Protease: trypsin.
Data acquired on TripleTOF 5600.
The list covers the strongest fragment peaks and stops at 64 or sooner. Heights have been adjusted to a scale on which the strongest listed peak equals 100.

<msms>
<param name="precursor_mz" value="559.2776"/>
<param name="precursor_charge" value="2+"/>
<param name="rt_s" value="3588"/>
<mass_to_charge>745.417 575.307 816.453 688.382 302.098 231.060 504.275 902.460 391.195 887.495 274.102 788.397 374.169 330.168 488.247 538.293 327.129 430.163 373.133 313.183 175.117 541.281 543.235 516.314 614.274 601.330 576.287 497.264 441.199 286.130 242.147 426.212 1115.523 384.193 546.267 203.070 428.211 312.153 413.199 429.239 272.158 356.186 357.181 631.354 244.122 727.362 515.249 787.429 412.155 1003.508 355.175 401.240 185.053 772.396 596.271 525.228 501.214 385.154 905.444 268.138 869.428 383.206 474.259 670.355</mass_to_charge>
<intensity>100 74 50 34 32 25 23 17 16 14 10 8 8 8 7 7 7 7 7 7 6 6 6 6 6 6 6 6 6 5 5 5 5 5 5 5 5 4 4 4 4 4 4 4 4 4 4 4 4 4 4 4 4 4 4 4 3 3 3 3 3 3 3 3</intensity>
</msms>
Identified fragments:
175.117 → y1+
391.195 → y3+
504.275 → y4+
575.307 → y5+
688.382 → y6+
745.417 → y7+
816.453 → y8+
887.495 → y9+
231.060 → b2+
302.098 → b3+
373.133 → b4+
430.163 → b5+
543.235 → b6+
614.274 → b7+
727.362 → b8+
374.169 → y3-NH3+
525.228 → b6-H2O+
596.271 → b7-H2O+
203.070 → a2+
274.102 → a3+
242.147 → int. AGL
272.158 → int. AIS
313.183 → int. AAGL
Match: DDAAGLAISER 0.99
PTMs: none | Molecular formula: C45H76N14O19 | Theoretical neutral mass: 1116.5411 Da | Explained intensity: 69% | Order taken from the database: S9-E10